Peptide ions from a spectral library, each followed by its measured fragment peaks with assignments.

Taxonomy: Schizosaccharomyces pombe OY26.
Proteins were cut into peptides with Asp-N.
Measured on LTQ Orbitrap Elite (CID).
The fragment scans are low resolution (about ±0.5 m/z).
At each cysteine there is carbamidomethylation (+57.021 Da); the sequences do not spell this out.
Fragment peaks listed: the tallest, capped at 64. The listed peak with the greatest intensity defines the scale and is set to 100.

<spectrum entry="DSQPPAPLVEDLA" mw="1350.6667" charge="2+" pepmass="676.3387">
<Mz>331.1 447.1 537.3 546.2 560.9 562.1 568.2 575.4 578.1 596.2 599.6 610.2 616.8 617.8 621.8 623.1 631.0 631.8 633.1 635.1 636.4 639.3 640.2 641.1 643.5 644.2 645.0 645.8 647.0 700.0 704.5 726.4 730.0 731.1 734.7 738.6 741.2 746.5 751.3 756.4 757.3 761.0 763.2 764.6 774.1 776.6 782.8 796.3 797.2 806.2 813.9 819.2 823.4 832.3 888.3 899.0 900.3 905.4 932.5 977.3 1021.5 1022.7 1034.3 1149.4</Mz>
<intensity>9 12 9 15 10 11 8 15 14 65 25 16 8 9 9 12 7 16 8 9 8 8 10 9 11 9 11 19 7 9 9 10 9 10 11 12 11 12 7 100 16 8 13 11 8 7 9 7 8 13 7 8 8 8 8 11 16 21 10 10 84 20 9 16</intensity>
<annotation>"b3" "y4" "" "y5" "" "" "a6" "" "b6-H2O" "b6" "" "" "" "" "" "" "" "" "" "" "" "" "" "" "" "" "" "" "" "" "" "" "" "" "" "" "" "" "" "y7" "y7 13C" "" "" "" "" "" "" "" "" "" "" "" "" "" "b9-NH3" "" "" "b9" "" "" "y10" "" "" "b11 or y11"</annotation>
</spectrum>
Estimated probability: 99%

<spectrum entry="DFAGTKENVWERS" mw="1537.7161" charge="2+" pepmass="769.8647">
<Mz>235.0 262.1 263.0 269.1 316.1 391.2 474.2 492.3 524.3 525.1 550.7 560.2 565.9 575.0 576.7 577.3 578.3 586.2 594.7 602.4 603.5 612.8 620.5 630.1 639.1 651.2 660.1 669.1 676.4 677.3 686.4 694.9 700.3 703.7 708.3 709.2 712.6 713.8 717.6 726.7 730.2 731.4 732.3 734.6 743.8 790.4 791.4 814.3 863.4 901.4 902.4 919.5 920.5 944.4 962.4 1047.6 1048.5 1148.6 1149.6 1188.6 1205.7 1206.6 1276.6 1277.6</Mz>
<intensity>11 8 8 5 4 10 5 4 11 4 3 5 6 9 3 51 11 7 17 5 31 4 4 16 51 4 6 6 13 7 4 9 6 31 3 9 100 4 30 20 4 12 5 4 6 51 17 4 4 9 7 83 30 5 7 34 16 12 7 4 26 11 10 7</intensity>
<annotation>"a2" "y2" "" "" "b3-H2O" "y3 or b4" "b5-H2O" "b5" "y8^2" "" "" "" "" "y9^2 or b10^2" "" "y4" "y4 13C" "" "" "b6-H2O" "y10^2" "" "" "" "y11^2" "" "" "" "y5" "y5 13C" "" "" "" "" "" "" "y12^2" "" "b12^2" "" "" "b7-H2O" "" "" "" "y6" "y6 13C" "" "b8" "y7-H2O" "" "y7" "y7 13C" "b9-H2O" "b9" "y8" "y8 13C" "y9 or b10" "" "y10-NH3" "y10" "y10 13C" "y11" "b11"</annotation>
</spectrum>
Estimated probability: 99%